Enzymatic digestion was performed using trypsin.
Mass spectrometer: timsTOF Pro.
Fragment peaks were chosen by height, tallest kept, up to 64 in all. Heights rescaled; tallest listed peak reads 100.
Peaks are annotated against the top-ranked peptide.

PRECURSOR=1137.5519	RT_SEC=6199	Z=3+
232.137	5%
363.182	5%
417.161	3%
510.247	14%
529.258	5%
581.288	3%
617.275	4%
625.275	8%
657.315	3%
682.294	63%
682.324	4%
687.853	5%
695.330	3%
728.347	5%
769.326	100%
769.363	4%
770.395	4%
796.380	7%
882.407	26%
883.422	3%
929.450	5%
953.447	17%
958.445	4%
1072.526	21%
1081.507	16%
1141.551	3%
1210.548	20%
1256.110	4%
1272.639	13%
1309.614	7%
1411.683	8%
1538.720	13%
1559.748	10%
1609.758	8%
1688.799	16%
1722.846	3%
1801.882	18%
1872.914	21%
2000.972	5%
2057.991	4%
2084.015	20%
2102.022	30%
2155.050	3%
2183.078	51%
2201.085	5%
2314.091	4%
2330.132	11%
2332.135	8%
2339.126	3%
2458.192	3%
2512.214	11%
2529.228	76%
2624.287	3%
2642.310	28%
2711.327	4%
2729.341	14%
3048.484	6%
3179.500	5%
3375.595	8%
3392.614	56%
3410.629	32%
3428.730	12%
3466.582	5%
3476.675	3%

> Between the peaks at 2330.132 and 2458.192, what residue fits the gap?
The observed gap, 128.060, agrees with the residue mass of glutamine (Q), 128.059.

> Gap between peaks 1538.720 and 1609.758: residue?
The residue mass of alanine (A) is 71.037, which matches the gap of 71.038.

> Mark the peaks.
y2 +GR (232.137), y3 +M (363.182), y5 +DF (625.275), y6 +G (682.294), y7 +S (769.326), y8 +I (882.407), y9 +A (953.447), y10 +Q (1081.507), y11 +E (1210.548), y12 +V (1309.614), y14 +QT (1538.720), y15 +A (1609.758), y16 +I (1722.846), y22 (2339.126), b6 (581.288), b7 +N (695.330), b8 +T (796.380), b10 +YI (1072.526), b12 +SI (1272.639), b15 +TGE (1559.748), b16 +E (1688.799), b17 +I (1801.882), b18 +A (1872.914), b19 +Q (2000.972), b20 +T (2102.022), b21 +V (2201.085), b22 +E (2330.132), b23 +Q (2458.192), b24 +A (2529.228), b25 +I (2642.310), b26 +S (2729.341), b30 (3179.500), b11-H2O (1141.551), b20-H2O (2084.015), b21-H2O (2183.078), b24-NH3 (2512.214), b25-H2O (2624.287), b26-H2O (2711.327), prec (3410.629), internal-TGEE (417.161)

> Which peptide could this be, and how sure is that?
VPDTPANTYISITGEEIAQTVEQAISGDFMGR (prob. 0.95)